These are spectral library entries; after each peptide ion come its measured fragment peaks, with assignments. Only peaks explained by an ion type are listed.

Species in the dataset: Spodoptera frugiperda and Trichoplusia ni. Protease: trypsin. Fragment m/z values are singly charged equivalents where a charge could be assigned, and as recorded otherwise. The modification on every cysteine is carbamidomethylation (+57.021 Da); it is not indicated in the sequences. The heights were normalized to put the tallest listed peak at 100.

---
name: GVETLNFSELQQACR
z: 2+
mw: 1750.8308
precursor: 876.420
mz: [120.081,129.102,157.097,175.119,187.144,213.087,215.139,228.134,231.097,234.123,242.150,262.119,286.140,329.184,335.149,369.177,387.187,406.187,482.265,517.218,534.246,645.280,662.303,775.389,904.429,974.443,991.462,1138.528,1235.547,1252.574,1365.657,1466.703]
intensity: [19,58,40,28,10,26,9,10,11,5,13,6,15,5,15,24,18,21,7,5,23,9,27,36,28,5,92,65,19,100,25,12]
assignment: ["imm F","a2","b2","y1","internal TL-CO","internal ET-H2O","internal TL","internal LN","internal ET","internal NF-CO","internal LQ","internal NF","b3","internal TLN","y2","b4-H2O","b4","y3","b5-H2O","y4-NH3","y4","y5-NH3","y5","y6","y7","y8-NH3","y8","y9","y10-NH3","y10","y11","y12"]
Probability correct: 99%